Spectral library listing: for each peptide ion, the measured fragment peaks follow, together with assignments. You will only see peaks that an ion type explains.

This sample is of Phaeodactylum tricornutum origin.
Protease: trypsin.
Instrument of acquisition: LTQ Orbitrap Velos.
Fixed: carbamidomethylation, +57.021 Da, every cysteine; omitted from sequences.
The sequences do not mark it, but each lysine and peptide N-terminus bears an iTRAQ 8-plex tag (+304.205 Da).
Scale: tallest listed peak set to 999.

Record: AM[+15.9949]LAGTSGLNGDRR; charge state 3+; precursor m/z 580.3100
166.114 | 284 y2++
175.119 | 110 y1
331.220 | 40 y2
376.247 | 75 b1
437.729 | 26 y8++
516.761 | 22 y10++
523.278 | 40 b2
552.278 | 30 y11++
558.977 | 999 parent-CH4SO+++
600.284 | 32 y5-NH3
608.823 | 25 y12++
857.423 | 28 y8-NH3
1015.484 | 29 y10-NH3
1344.703 | 28 b12-CH4SO
Confidence: high

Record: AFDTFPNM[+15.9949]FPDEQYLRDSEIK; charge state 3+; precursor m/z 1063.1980
359.137 | 71 int PNM[+15.9949]
376.244 | 606 b1
451.313 | 327 y1
495.313 | 75 a2
523.313 | 217 b2
564.398 | 90 y2
638.342 | 544 b3
728.411 | 96 y9++
739.387 | 245 b4
780.473 | 95 y4
792.925 | 302 y10++
858.461 | 105 a5
868.442 | 95 b5-H2O
886.456 | 568 b5
898.967 | 162 y12++
972.499 | 83 y13++
1041.863 | 999 parent-CH4SO+++
1057.175 | 58 parent-H2O+++
1057.526 | 145 parent-NH3+++
1097.551 | 61 b7
1119.568 | 284 y16-CH4SO++
1151.575 | 244 y16++
1225.089 | 66 y17++
1243.620 | 122 y18-CH4SO++
1275.633 | 67 y18++
1374.673 | 81 y20-CH4SO++
1375.179 | 188 y20-CH4SO++ iso1
1406.679 | 104 y20++
1796.899 | 73 y12
Confidence: high